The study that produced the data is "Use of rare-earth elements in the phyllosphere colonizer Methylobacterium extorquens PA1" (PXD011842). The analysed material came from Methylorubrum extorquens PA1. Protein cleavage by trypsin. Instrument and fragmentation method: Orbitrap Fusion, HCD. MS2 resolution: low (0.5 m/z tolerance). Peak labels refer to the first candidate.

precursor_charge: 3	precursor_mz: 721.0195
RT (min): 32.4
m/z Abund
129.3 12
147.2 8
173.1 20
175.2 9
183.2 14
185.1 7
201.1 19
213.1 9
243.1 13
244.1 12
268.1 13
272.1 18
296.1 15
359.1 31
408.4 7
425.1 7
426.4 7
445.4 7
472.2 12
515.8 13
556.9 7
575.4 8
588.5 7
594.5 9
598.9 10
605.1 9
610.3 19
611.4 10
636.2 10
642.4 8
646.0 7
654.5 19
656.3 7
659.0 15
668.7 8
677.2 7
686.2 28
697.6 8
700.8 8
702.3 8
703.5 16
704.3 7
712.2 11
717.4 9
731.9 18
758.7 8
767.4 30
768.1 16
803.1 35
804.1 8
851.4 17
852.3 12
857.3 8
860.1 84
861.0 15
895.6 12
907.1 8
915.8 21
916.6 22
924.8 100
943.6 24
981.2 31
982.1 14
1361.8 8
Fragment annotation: 147.2: y1 | 173.1: a2 | 183.2: b2-H2O | 201.1: b2 | 296.1: b3-H2O | 359.1: y3 | 425.1: b4-H2O | 472.2: y8²⁺ | 515.8: y9²⁺ | 588.5: y5 | 654.5: y17³⁺ | 717.4: y6 | 731.9: y12²⁺ | 767.4: y13²⁺ | 803.1: y14²⁺ | 860.1: y15²⁺ | 924.8: y16²⁺ | 943.6: y8 | 981.2: y17²⁺
Best hit: EAIENAAFRESPEETKPDK [0.99]
Modifications: none; Molecular formula: C92H145N25O35; Calculated monoisotopic mass: 2160.0335 Da; Source protein: Putative L,D-transpeptidase catalytic domain (YkuD) (TK0001_6043, A0A2N9AZ53); Location: 33-51; Measured neutral mass: 2160.037 Da; Order not shown by the fragments: E1-A2, F8-E10, P12-E13, T15-K16, P17-D18